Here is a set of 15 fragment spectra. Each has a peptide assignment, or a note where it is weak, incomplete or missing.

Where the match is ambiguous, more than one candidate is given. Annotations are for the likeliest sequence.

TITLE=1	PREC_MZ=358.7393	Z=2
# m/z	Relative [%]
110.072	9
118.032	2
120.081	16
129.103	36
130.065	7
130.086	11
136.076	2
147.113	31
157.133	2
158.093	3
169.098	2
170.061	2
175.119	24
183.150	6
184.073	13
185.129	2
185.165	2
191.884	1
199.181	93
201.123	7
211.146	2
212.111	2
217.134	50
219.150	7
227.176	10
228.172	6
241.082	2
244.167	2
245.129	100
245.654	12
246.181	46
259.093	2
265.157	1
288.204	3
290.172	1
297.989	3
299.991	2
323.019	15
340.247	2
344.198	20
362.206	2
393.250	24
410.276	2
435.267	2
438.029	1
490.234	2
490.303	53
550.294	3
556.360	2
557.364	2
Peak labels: no assignments
Top hit: no reliable match

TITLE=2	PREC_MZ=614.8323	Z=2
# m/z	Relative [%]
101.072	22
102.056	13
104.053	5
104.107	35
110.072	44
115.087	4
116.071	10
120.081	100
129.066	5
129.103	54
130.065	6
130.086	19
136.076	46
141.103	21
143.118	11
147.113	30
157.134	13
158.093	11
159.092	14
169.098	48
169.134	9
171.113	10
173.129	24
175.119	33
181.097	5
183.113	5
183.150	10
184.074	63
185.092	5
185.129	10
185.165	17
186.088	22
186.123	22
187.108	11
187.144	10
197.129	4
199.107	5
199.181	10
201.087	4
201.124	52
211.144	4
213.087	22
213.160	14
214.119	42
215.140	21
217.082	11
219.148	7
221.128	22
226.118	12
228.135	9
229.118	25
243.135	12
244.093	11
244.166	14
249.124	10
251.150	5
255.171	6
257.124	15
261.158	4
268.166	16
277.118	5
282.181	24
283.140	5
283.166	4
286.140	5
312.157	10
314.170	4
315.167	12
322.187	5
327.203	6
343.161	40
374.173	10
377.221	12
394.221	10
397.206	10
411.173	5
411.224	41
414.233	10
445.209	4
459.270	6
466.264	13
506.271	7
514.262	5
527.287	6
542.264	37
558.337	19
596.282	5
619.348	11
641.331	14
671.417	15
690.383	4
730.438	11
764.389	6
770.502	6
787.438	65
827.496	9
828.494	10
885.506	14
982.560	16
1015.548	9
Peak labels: no assignments
Top hit: no reliable match

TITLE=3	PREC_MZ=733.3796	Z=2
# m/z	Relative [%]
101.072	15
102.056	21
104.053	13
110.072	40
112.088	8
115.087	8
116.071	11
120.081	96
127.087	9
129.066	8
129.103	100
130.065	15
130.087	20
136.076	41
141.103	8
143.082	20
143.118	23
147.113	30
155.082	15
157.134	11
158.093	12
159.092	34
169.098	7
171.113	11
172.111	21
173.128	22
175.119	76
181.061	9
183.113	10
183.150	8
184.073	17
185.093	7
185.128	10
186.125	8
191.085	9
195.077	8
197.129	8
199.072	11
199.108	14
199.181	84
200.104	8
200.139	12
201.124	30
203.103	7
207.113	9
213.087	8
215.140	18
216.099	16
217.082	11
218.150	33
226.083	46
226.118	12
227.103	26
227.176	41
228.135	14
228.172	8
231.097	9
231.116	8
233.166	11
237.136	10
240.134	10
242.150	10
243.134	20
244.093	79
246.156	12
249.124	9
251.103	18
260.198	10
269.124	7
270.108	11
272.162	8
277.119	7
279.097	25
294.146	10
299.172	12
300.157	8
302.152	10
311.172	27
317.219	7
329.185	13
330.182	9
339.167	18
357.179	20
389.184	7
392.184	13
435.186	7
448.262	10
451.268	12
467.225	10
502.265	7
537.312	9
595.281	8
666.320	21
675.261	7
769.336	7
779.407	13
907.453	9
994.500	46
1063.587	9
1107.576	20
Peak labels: {"y2 +KA": 218.150, "y3 +V": 317.219, "y4 +M": 448.262, "b2 +IL": 227.176, "y2-H2O": 200.139, "y2-NH3": 201.124, "a2": 199.181, "E immonium": 102.056, "M immonium": 104.053, "F immonium": 120.081}
Top hit: ILEESFEAVMVKA (40%)

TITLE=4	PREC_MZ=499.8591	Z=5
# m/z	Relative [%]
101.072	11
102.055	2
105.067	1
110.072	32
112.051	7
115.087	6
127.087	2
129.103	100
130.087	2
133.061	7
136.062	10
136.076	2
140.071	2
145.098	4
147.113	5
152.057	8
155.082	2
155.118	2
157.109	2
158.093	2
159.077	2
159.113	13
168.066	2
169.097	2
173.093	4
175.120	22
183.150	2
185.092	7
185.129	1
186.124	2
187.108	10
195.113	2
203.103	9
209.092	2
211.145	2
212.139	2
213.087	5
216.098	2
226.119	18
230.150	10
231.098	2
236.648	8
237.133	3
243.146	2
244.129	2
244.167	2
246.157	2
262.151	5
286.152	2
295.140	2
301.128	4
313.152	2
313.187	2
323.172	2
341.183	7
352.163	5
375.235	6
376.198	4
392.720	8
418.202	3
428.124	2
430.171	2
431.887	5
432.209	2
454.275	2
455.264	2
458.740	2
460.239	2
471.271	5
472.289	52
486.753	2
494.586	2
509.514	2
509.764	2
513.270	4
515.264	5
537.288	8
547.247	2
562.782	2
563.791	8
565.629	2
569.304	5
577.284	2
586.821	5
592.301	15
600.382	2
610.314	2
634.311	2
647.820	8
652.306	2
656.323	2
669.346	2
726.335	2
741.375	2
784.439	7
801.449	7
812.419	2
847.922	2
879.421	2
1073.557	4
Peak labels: no assignments
Top hit: not identified

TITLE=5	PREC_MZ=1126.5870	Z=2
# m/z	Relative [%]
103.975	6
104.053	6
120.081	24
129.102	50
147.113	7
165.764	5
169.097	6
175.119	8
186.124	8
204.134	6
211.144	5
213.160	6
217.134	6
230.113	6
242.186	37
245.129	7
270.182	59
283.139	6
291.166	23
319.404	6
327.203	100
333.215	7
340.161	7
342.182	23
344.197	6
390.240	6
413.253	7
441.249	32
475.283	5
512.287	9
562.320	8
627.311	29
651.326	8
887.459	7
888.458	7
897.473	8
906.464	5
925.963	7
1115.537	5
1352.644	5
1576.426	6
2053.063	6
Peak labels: no assignments
Top hit: not identified

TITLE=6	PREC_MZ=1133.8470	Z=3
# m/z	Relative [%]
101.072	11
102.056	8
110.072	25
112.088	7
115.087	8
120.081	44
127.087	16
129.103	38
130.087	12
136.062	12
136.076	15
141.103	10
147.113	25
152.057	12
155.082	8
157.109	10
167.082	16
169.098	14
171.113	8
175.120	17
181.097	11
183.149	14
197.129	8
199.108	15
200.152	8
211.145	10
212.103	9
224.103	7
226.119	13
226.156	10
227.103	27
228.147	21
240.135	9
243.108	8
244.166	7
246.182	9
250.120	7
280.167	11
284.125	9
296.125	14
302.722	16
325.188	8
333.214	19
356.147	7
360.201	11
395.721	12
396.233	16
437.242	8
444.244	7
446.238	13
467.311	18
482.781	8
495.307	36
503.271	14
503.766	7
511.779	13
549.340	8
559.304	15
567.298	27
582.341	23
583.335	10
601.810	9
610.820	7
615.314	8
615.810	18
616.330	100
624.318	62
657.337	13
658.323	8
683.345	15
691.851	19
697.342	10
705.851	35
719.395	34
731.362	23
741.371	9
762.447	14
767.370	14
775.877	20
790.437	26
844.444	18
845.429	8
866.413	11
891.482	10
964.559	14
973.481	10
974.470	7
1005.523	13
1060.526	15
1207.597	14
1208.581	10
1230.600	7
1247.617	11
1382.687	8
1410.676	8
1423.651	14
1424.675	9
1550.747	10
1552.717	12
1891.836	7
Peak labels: no assignments
Top hit: no confident match

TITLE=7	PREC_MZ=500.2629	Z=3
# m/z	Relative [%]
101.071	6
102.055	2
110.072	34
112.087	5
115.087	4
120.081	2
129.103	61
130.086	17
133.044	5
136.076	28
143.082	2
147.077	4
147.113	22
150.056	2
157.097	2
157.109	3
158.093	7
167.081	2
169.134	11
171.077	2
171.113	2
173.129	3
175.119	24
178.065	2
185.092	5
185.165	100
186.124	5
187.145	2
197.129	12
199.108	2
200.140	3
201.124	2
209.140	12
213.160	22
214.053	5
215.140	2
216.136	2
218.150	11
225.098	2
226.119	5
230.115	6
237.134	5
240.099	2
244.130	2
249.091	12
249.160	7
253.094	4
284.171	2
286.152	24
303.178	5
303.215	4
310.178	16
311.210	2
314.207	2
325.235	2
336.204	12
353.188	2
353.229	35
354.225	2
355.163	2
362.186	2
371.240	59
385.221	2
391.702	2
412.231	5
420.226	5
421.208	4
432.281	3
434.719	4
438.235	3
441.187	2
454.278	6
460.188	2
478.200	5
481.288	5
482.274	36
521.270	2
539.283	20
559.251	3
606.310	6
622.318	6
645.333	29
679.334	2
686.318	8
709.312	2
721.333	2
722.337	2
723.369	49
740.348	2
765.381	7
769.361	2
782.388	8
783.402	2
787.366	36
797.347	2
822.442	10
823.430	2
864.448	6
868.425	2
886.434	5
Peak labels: no assignments
Top hit: no reliable match

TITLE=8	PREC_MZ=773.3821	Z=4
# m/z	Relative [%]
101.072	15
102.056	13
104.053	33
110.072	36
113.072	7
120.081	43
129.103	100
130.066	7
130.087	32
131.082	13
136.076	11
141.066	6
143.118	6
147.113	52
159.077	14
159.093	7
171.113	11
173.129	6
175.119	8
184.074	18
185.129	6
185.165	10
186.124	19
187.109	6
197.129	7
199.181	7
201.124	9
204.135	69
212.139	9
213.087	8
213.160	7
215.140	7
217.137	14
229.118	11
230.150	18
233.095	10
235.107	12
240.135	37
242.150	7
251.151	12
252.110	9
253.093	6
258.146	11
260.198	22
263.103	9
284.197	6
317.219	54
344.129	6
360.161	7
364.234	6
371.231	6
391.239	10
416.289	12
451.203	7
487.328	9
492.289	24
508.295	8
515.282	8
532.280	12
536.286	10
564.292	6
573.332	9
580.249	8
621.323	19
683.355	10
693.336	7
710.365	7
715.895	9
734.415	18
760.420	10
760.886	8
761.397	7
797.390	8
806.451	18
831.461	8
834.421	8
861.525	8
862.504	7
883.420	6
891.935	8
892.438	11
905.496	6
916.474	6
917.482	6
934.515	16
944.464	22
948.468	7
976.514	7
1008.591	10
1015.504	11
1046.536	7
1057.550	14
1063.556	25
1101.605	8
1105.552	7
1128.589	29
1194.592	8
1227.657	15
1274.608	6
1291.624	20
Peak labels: no assignments
Top hit: unassigned

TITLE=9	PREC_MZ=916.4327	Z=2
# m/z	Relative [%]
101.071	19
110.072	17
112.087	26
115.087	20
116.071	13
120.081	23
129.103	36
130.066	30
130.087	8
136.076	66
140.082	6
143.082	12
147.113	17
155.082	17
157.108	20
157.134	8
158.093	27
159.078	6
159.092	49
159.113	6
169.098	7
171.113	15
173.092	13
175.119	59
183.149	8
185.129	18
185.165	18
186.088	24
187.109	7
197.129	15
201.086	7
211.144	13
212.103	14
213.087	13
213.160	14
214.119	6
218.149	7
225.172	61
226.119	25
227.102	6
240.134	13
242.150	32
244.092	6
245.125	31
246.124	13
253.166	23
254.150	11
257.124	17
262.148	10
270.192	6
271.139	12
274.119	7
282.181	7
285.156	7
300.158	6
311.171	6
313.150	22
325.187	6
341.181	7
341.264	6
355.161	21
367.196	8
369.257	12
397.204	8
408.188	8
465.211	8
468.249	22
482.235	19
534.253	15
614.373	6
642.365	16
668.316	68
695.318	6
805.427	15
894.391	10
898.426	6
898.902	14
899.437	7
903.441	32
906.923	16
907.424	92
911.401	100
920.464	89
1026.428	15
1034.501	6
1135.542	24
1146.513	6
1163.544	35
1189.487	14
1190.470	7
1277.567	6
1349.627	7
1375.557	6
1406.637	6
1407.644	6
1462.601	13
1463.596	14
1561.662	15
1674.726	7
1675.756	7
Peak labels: no assignments
Top hit: none found

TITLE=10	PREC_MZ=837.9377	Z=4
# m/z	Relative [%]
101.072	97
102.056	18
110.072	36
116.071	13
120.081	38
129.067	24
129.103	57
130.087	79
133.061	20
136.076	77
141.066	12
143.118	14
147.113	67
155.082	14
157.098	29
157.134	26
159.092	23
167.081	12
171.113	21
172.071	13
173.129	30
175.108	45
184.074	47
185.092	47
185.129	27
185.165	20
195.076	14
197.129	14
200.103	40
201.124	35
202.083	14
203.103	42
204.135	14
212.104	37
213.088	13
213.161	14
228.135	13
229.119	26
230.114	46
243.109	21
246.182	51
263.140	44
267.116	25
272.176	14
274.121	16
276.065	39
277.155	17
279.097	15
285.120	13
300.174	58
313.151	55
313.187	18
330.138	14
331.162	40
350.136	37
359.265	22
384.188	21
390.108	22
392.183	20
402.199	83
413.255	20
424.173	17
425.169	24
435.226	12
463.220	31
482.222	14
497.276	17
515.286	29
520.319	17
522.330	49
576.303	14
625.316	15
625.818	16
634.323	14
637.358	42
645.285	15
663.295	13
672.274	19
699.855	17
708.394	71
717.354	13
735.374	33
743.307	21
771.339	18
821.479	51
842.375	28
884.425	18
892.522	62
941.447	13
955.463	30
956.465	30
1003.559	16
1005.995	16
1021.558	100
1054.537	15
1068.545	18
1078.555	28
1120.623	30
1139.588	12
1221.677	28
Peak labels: no assignments
Top hit: no confident match

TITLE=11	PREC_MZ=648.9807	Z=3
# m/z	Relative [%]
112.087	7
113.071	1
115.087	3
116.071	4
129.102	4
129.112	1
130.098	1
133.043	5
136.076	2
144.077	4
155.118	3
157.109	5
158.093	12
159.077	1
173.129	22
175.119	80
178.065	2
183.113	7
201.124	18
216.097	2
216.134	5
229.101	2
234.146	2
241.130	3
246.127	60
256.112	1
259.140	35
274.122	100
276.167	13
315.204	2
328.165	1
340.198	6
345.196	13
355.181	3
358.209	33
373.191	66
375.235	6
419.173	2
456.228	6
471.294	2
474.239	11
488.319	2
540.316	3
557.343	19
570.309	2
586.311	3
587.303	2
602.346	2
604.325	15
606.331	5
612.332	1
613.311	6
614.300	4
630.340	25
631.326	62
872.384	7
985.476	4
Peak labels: {"y9": 872.384, "y10 +I": 985.476, "b2 +SI": 201.124, "y1-H2O": 129.102, "b2-H2O": 183.113, "a2": 173.129}
Top hit: SIASSQGETVIGGSSHQGDK (60%)

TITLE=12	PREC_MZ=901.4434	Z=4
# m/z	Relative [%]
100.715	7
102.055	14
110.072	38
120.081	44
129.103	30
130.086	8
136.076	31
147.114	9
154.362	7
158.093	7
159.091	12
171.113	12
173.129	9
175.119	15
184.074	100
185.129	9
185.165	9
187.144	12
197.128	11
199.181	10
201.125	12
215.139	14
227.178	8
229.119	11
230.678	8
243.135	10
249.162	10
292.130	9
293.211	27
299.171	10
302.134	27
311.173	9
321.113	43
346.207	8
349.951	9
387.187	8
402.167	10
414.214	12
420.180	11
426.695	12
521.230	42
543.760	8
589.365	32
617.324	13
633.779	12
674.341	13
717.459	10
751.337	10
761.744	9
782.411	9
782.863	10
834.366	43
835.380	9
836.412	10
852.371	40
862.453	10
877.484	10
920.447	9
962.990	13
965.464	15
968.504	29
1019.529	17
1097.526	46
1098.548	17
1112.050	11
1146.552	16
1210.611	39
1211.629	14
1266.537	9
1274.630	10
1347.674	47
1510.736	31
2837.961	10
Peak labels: no assignments
Top hit: no confident match

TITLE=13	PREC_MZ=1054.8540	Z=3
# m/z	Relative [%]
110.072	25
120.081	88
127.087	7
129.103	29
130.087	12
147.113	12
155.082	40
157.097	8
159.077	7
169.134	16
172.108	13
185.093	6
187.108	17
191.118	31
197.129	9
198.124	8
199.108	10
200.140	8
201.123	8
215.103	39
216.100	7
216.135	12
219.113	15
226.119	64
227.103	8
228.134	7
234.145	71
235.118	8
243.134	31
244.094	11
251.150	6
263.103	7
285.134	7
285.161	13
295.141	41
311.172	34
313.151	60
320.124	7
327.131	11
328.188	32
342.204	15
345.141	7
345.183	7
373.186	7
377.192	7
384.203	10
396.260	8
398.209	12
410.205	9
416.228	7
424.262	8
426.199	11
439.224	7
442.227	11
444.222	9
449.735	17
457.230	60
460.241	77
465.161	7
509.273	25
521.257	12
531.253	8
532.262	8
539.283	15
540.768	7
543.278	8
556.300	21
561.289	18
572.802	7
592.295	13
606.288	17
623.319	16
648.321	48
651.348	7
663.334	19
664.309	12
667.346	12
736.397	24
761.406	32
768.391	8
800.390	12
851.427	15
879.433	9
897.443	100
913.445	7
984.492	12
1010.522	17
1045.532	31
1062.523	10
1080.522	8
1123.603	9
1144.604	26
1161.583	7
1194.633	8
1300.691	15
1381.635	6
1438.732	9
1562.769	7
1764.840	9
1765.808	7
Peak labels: no assignments
Top hit: unknown

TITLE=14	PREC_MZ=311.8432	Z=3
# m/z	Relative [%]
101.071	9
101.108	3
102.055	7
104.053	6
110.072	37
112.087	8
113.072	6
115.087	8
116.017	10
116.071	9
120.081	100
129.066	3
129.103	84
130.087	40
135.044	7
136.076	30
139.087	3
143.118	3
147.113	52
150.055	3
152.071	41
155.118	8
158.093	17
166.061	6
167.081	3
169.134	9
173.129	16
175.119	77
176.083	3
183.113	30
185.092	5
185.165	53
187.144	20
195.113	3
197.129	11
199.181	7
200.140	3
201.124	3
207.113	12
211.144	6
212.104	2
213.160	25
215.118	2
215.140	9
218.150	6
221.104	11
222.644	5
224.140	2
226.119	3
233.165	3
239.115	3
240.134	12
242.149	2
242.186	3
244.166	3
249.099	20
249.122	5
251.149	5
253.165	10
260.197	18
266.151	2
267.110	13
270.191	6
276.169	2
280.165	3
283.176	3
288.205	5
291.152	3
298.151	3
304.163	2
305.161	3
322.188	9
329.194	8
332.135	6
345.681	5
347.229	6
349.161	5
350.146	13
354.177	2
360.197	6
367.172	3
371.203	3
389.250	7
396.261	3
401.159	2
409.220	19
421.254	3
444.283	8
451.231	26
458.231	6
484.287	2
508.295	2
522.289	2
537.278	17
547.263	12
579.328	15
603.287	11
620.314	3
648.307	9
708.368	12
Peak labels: no assignments
Top hit: unknown

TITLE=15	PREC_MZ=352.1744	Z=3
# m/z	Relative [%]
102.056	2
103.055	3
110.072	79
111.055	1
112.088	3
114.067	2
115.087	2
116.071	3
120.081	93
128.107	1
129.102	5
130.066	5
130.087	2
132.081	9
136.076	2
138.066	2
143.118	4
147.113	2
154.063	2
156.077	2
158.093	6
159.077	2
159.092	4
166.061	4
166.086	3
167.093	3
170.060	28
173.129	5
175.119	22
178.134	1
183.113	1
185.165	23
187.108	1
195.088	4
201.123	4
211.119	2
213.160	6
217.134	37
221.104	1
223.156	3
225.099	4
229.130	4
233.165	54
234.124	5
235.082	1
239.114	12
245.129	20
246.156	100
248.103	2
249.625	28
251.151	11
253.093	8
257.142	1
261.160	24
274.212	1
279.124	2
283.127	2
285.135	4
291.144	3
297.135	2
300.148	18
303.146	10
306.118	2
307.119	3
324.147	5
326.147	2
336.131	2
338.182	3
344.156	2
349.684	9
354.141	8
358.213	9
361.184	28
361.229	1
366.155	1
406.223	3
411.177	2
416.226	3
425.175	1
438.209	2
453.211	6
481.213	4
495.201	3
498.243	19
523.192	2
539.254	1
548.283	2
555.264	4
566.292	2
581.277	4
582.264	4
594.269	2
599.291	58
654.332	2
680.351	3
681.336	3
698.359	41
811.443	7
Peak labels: no assignments
Top hit: not identified

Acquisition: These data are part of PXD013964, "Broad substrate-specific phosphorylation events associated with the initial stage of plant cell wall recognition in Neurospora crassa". The sample comes from Neurospora crassa. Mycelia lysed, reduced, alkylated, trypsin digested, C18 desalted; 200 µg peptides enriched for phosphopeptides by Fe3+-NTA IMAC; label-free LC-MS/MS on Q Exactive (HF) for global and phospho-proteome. Digestion protease: trypsin.